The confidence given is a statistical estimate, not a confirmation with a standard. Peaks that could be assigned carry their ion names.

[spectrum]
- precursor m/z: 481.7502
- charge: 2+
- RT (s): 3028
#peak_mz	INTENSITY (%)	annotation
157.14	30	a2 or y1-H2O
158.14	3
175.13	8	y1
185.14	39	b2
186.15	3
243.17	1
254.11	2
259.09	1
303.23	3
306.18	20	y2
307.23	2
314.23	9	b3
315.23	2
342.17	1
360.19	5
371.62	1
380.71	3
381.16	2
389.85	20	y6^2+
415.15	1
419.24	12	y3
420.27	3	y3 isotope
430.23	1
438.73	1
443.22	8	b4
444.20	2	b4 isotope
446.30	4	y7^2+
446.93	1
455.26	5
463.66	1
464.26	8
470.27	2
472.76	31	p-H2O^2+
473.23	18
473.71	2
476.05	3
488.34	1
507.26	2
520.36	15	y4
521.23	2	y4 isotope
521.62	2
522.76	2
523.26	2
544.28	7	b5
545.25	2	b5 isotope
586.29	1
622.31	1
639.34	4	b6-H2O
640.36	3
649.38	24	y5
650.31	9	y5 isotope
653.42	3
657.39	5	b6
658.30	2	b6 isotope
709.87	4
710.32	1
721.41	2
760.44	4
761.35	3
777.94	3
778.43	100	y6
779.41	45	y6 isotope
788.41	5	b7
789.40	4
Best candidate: AIEETIMR, confident, 99%
Mods: none | Molecular formula: C40H71N11O14S | Calculated mass: 961.4903 Da | Precursor error: -4.6 ppm | Explained intensity: 78% | Cleavages seen: 7 of 7 | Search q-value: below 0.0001 | Protein: Acyl-[acyl-carrier-protein] desaturase (AB1Y20_017947, A0AB34JQP6) | Order taken from the database: none

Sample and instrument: Organism of origin: Prymnesium parvum. Experimental condition: strain: 12B1; material: lyophilized cell pellet; extract: tryptic peptides (urea/SDS lysate). Proteolytic enzyme: trypsin. The mass spectrometer used was Orbitrap Fusion, with CID as the fragmentation method. Fragment masses are of low resolution, good to about 0.5 m/z.